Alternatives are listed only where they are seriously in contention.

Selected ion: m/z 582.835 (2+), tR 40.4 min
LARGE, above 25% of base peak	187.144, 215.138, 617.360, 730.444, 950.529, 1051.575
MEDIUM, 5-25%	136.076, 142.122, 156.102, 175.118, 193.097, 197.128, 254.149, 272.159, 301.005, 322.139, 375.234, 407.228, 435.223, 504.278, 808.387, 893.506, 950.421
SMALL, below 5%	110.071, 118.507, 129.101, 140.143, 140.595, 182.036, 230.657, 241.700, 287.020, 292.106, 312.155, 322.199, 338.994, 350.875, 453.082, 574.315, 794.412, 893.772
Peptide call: ITGYIIEK(+72.02)R
Confidence: good
Lower-ranked matches: nothing close
Modifications: lactylation on K8
Explained intensity: 80%
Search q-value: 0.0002
Neutral mass: 1163.655 Da
Stretches of unproven order: none
Peak identities:
y1 175.118
y2 375.234
y3 504.278
y4 617.360
y5 730.444
y6 893.506
y7 950.529
y8 1051.575
b2 215.138
b3 272.159
b4 435.223
b2-H2O 197.128
b3-H2O 254.149
a2 187.144
a4 407.228
prec-NH3²⁺ 574.315
internal TGY 322.139
imm. Y 136.076

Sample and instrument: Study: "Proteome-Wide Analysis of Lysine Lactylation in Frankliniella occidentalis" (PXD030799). Organism of origin: Frankliniella sp. BIOUG14947-G11. Conditions of this sample: material: whole insect; extract: anti-lactyllysine immunoaffinity enrichment. The proteins had been digested by trypsin. Fragment spectra were generated by HCD and measured on Q Exactive HF.